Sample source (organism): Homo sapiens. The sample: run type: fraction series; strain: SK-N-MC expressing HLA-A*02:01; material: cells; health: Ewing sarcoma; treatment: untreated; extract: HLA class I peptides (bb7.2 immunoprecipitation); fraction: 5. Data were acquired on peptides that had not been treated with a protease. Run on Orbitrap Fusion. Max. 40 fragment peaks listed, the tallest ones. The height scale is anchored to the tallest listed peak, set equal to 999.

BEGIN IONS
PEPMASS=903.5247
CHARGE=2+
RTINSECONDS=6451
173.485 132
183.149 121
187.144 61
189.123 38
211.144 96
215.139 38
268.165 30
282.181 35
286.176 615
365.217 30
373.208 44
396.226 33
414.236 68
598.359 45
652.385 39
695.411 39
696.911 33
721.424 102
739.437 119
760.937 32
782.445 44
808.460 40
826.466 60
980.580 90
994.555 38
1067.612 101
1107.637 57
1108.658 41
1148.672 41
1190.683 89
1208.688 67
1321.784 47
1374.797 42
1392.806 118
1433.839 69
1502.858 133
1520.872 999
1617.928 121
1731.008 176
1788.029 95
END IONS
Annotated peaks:
mz,ion
189.123,y2+ +LG
286.176,y3+ +P
414.236,y4+ +Q
598.359,y6+ +LA
980.580,y10+
1067.612,y11+ +S
1433.839,y15+
215.139,b2+ +TL
373.208,b4+ +GT
739.437,b8+
826.466,b9+ +S
994.555,b11+ +PA
1107.637,b12+ +L
1208.688,b13+ +T
1321.784,b14+ +L
1392.806,b15+ +A
1520.872,b16+ +Q
1617.928,b17+ +P
1731.008,b18+ +L
268.165,y3-H2O+
396.226,y4-H2O+
1148.672,y12-H2O+
721.424,b8-H2O+
808.460,b9-H2O+
1190.683,b13-H2O+
1374.797,b15-H2O+
1502.858,b16-H2O+
187.144,a2+
183.149,internal PL-CO
211.144,internal PL
282.181,internal PAL
ID: TLGTPGLVSPALTLAQPLG, probability 0.99
Mods: none
Formula: C82H140N20O25
Precursor error: +2.8 ppm
Explained intensity: 89%
Precursor neutral mass: 1805.035 Da
Order not shown by the fragments: T1-L2, G3-T4, P5-V8, P10-A11